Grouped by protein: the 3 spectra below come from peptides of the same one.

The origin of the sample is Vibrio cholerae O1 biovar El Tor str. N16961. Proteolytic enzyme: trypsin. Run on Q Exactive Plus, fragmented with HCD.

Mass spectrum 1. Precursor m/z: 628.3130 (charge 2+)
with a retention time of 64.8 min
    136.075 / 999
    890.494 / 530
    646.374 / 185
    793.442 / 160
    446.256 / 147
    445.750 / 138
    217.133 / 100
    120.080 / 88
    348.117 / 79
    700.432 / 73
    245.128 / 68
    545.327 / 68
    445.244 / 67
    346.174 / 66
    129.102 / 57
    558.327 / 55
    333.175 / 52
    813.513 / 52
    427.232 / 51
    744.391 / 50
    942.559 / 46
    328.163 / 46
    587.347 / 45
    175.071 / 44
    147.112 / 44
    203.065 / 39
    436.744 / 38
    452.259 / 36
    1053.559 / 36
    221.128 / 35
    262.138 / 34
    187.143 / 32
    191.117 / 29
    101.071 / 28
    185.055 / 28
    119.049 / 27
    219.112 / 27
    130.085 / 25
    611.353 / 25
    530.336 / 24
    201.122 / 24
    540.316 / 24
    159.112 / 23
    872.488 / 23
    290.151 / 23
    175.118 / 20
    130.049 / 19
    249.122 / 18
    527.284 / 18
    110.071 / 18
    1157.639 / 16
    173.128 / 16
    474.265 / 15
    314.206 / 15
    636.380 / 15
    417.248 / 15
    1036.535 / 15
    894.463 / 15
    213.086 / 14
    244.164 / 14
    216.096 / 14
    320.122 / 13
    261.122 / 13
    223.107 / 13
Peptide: DSYPFTVLADK (0.99)
Assignments: imm(F) 120.080, y1-H2O 129.102, y1-NH3 130.085, imm(Y) 136.075, y1 147.112, TV-CO internal 173.128, a2 175.071, b2-H2O 185.055, TV internal 201.122, b2 203.065, PF-CO internal 217.133, FT-CO internal 221.128, PF internal 245.128, FT internal 249.122, YP internal 261.122, y2 262.138, TVL internal 314.206, PFT-H2O internal 328.163, y3 333.175, PFT internal 346.174, b3-H2O 348.117, y8-H2O^2 436.744, PFTV internal 445.244, y8^2 445.750, y4 446.256, y9^2 527.284, y5 545.327, PFTVL internal 558.327, y6 646.374, y7 793.442, y8-H2O 872.488, y8 890.494, y9-NH3 1036.535, y9 1053.559

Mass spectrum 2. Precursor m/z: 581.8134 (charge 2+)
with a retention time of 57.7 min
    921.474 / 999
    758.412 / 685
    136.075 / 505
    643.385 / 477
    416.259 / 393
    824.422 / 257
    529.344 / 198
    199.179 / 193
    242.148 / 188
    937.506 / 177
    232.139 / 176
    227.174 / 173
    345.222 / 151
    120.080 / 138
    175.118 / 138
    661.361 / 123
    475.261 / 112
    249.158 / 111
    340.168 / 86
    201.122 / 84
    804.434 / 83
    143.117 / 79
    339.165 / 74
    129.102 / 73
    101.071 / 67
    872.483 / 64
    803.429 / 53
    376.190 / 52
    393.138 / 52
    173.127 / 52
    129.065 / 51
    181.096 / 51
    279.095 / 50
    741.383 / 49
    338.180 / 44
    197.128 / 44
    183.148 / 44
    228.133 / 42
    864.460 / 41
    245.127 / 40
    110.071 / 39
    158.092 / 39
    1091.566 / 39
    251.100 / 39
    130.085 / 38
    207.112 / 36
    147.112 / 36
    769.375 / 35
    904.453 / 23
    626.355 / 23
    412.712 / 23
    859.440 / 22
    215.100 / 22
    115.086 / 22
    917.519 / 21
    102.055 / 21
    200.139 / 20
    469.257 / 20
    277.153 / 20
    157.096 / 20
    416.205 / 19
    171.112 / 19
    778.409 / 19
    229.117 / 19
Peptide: AGIYDNLALGR (0.99)
Assignments: a2 101.071, b2 129.065, imm(Y) 136.075, GI-CO internal 143.117, y1-NH3 158.092, GI internal 171.112, y1 175.118, NL-CO internal 200.139, NL internal 228.133, y2 232.139, b3 242.148, IY-CO internal 249.158, YD-CO internal 251.100, IY internal 277.153, YD internal 279.095, y3 345.222, YDN internal 393.138, y4 416.259, y5 529.344, y6-NH3 626.355, y6 643.385, y7-NH3 741.383, y7 758.412, y8-NH3 904.453, y8 921.474

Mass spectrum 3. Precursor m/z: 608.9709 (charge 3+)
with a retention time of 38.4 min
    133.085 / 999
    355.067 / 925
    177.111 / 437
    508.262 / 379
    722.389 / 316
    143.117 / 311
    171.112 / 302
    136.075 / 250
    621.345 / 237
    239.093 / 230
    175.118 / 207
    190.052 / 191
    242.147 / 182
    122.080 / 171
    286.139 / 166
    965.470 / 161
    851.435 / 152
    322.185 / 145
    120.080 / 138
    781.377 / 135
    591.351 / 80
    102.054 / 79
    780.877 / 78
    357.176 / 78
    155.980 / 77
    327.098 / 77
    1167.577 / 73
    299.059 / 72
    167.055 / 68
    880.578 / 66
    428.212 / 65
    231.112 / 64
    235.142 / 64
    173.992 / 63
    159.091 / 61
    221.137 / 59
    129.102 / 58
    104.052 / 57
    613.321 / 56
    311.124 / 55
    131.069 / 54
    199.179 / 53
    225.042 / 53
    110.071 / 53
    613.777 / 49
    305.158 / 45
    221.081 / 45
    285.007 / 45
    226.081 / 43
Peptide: VAAVDAMTTNETLWFR (0.99)
Assignments: imm(E) 102.054, imm(M) 104.052, imm(F) 120.080, a2 143.117, imm(W) 159.091, b2 171.112, y1 175.118, b3 242.147, AVD internal 286.139, y2-NH3 305.158, y2 322.185, AAVD internal 357.176, y3 508.262, y4 621.345, y5 722.389, y6 851.435, y7 965.470, y9 1167.577

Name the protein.
Chemotaxis protein methyltransferase 1 (cheR1, Q9KQ06).

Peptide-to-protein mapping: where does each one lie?
VAAVDAMTTNETLWFR (67-82), DSYPFTVLADK (83-93), AGIYDNLALGR (156-166).

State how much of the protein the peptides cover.
38/275 residues (14%).